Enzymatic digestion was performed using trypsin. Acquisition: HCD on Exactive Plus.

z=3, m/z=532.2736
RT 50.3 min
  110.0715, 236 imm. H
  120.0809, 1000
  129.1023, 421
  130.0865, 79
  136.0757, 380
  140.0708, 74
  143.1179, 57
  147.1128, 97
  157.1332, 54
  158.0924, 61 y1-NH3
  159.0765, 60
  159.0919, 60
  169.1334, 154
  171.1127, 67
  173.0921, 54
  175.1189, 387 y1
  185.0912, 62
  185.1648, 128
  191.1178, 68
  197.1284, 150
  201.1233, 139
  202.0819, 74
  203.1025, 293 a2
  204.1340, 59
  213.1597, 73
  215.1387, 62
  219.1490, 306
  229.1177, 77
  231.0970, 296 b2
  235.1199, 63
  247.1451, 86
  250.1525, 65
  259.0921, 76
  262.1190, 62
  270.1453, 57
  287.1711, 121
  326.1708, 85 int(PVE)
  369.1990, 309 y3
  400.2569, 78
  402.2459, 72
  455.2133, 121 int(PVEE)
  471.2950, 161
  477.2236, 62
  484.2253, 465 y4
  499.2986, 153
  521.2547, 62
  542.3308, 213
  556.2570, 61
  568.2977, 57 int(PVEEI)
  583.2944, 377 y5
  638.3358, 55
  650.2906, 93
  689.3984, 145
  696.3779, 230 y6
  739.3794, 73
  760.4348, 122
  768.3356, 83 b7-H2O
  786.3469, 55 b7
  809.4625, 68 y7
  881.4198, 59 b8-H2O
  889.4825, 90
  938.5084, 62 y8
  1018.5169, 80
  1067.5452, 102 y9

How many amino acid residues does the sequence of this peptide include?
A total of 14 residues.

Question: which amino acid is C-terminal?
Arginine, written R.

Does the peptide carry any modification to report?
No reportable modification.

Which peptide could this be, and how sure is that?
TETPVEEILVDGHR, firm

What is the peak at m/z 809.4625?
What appears at m/z 809.4625 is y7, namely the last 7 residues (ILVDGHR), charge 1+.

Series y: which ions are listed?
y1, y3, y4, y5, y6, y7, y8 and y9.